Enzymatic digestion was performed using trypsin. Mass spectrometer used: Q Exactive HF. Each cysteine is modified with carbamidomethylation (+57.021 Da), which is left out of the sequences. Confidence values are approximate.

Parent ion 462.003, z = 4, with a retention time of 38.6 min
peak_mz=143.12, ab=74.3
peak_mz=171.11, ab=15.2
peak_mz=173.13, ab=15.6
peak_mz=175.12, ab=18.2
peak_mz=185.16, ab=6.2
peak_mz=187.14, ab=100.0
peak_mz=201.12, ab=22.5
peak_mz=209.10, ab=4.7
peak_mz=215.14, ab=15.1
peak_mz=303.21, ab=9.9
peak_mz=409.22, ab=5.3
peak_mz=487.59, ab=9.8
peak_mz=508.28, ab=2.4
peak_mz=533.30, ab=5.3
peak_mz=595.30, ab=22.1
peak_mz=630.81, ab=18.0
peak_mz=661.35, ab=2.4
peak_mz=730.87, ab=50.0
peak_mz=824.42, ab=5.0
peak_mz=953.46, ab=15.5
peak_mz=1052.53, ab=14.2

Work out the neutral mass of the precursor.
1843.983 Da, which is the difference m/z − 1.00728 multiplied by 4.

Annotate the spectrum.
{"y1 +R": 175.12, "y2 +K": 303.21, "y4 +TE": 533.30, "y5 +Q": 661.35, "y6 +Y": 824.42, "y7 +E": 953.46, "y8 +V": 1052.53, "y9 2+ +H": 595.30, "y10 2+ +A": 630.81, "y12 2+ +SI": 730.87, "y12 3+": 487.59, "b2 +GI": 171.11, "a2": 143.12, "int IS-CO": 173.13, "int IT-CO": 187.14, "int IS": 201.12, "int AH": 209.10, "int IT": 215.14, "int SIAH": 409.22}

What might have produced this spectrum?
GITISIAHVEYQTEKR
Confidence: confident, 99%

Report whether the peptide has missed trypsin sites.
1, after K15.

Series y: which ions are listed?
y1, y2, y4, y5, y6, y7, y8, y9, y10 and y12.